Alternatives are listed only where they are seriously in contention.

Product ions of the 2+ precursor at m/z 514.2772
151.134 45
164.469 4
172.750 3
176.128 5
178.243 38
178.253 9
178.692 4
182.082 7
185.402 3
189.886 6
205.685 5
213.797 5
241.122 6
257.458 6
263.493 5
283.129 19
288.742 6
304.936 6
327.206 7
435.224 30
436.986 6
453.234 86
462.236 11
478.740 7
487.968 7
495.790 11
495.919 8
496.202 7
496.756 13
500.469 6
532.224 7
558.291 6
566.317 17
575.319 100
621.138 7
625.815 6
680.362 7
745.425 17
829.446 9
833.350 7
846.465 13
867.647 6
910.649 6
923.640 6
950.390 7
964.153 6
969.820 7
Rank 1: ALYNIGLTY
Estimated confidence: very high
Theoretical neutral mass: 1026.5386 Da
Precursor error: +1.2 ppm
Intensity explained: 52%
Protein: Intraflagellar transport protein 88 homolog (IFT88, Q13099)
Residues: 520-528
Stretches of unproven order: A1-Y3, G6-L7
Fragment annotation: 182.082 [y1]; 283.129 [y2]; 435.224 [y4-H2O]; 453.234 [y4]; 462.236 [b4]; 558.291 [b5-NH3]; 566.317 [y5]; 575.319 [b5]; 680.362 [y6]; 745.425 [b7]; 829.446 [b8-NH3]; 846.465 [b8]

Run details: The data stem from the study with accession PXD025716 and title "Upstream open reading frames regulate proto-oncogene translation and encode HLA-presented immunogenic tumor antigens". Sample origin: Homo sapiens. Immunopeptidome study searching for HLA class I ligands derived from upstream open reading frames (uORFs) in malignant and benign tissues to find tumor-associated antigens. This deposit holds only benign CD34-enriched hematopoietic progenitor cells from five donors, each measured in 3 to 5 technical replicate injections. Sample details: material: CD34-enriched hematopoietic progenitor cells from mobilized blood; clinical group: benign (no hematological malignancy); extract: HLA class I peptides (W6/32 immunoaffinity); method: nano-LC-MS/MS, Orbitrap Fusion Lumos, CID, positive. The analysis was done without digesting the sample with a protease. The fragmentation method was CID.